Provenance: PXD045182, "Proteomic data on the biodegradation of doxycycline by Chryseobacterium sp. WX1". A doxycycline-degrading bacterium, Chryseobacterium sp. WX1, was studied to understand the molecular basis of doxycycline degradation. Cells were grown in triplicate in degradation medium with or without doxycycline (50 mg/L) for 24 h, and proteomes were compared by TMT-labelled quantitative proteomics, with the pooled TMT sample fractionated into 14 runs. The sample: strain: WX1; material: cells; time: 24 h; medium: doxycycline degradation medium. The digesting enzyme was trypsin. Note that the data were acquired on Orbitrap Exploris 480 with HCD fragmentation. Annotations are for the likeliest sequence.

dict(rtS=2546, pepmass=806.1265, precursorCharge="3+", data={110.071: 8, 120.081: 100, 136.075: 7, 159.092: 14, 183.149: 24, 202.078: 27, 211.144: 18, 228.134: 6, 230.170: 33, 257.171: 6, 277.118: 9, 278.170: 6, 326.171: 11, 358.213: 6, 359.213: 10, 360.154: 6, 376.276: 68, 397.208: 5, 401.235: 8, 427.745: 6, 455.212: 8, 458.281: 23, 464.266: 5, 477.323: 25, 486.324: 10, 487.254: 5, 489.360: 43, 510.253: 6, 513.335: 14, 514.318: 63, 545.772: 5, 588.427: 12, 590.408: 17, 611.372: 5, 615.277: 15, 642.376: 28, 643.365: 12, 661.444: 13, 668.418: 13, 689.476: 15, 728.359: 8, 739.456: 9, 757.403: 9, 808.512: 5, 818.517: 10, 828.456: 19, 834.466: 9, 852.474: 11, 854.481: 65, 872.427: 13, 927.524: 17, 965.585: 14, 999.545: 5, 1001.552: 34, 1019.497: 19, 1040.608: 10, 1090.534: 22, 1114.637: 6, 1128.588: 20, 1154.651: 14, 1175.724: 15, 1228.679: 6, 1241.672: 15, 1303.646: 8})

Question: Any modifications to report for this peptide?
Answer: Yes, it is modified: a TMT 6/10/11-plex tag on the N-terminus and a TMT 6/10/11-plex tag on K17.

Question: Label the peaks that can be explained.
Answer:
376.276	y1 +K(tmt)
477.323	y2 +T
590.408	y3 +L
661.444	y4 +A
808.512	y5 +F
401.235	b2 +(tmt)-NG
514.318	b3 +I
642.376	b4 +Q
828.456	b5 +W
927.524	b6 +V
1040.608	b7 +I
1154.651	b8 +N
486.324	a3
326.171	internal PLD
455.212	internal PLDE
120.081	Imm-F
159.092	Imm-W
230.170	tag ion

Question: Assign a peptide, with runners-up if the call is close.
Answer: (tmt)-NGIQWVINPLDEFALTK(tmt) (almost certain)

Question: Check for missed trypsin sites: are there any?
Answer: None.

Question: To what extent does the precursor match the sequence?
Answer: The expected m/z is 806.1262, making the error +0.4 ppm.